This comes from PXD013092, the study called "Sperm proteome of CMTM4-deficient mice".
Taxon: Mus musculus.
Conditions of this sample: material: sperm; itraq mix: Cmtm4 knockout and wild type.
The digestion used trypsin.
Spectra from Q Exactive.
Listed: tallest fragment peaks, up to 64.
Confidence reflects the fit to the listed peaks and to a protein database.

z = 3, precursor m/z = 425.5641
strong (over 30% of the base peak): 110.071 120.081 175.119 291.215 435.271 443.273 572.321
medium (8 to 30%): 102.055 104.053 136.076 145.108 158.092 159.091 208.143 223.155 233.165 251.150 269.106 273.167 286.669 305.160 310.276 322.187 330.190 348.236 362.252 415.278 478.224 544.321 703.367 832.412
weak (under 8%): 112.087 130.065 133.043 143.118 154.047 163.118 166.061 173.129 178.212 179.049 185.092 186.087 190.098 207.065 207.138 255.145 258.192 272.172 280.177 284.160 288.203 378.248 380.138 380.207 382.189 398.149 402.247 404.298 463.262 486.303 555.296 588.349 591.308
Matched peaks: [(175.12, "y1+"), (322.19, "y2+"), (435.27, "y3+"), (286.67, "y4++"), (832.41, "y6+"), (273.17, "b1+"), (330.19, "b2+"), (443.27, "b3+"), (572.32, "b4+"), (158.09, "y1-NH3+"), (305.16, "y2-NH3+"), (415.28, "a3+"), (544.32, "a4+"), (223.16, "internal HL-CO"), (251.15, "internal HL"), (269.11, "internal MH"), (380.14, "internal EMH-H2O"), (382.19, "internal MHL"), (398.15, "internal EMH"), (102.06, "E immonium"), (104.05, "M immonium"), (110.07, "H immonium"), (112.09, "R-NH3 immonium"), (120.08, "F immonium"), (145.11, "intact tag")]
Interpretation: (+144.10)-QGIEMHLFR
Match confidence: 0.99
Alternative assignments: -
Calculated mass: 1273.6723 Da; Mass error: -1.4 ppm; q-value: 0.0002; Protein: Beta-2-syntrophin (Sntb2, Q61235); Location: 390-398; Species: Mus musculus; Order taken from the database: none